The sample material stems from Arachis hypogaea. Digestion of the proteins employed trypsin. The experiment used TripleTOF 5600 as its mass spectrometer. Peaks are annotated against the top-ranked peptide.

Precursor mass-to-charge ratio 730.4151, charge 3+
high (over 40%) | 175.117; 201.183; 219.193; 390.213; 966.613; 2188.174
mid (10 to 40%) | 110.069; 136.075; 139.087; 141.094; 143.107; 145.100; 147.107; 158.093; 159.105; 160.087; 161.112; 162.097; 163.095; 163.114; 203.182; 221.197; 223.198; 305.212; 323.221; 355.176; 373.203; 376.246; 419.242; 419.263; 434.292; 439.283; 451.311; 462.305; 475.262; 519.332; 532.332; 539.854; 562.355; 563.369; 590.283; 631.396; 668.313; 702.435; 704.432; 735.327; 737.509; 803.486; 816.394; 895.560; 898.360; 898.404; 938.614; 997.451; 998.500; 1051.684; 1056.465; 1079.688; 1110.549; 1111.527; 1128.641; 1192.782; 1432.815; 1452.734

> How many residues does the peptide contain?
Length: 14 residues.

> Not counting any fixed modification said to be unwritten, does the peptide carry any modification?
Yes; an iTRAQ 8-plex tag on the N-terminus and an iTRAQ 8-plex tag on K1.

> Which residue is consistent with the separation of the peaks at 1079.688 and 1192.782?
A residue mass of 113.084, that of leucine or isoleucine (L/I), matches the observed gap of 113.094.

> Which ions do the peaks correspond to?
136.08: imm Y; 158.09: y1-17; 175.12: y1; 305.21: tag ion; 390.21: y3; 439.28: b3-18^2; 735.33: y6; 737.51: b1; 898.40: y7; 938.61: a4; 966.61: b4; 997.45: y8; 1079.69: b5; 1110.55: y9; 1192.78: b6; 1452.73: y13

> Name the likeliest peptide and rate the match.
[iTRAQ8plex]-K[iTRAQ8plex]GTAILVYTEDQSR
Confidence: 99%
Other possibilities: n/a

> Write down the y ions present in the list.
y1, y3, y6, y7, y8, y9 and y13.

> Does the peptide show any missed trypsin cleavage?
1, namely after K1.

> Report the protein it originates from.
DEAD-box ATP-dependent RNA helicase (Ahy_B07g088496, A0A444YEL8), residues 495 to 508; it is shared, with other genes numbering 1.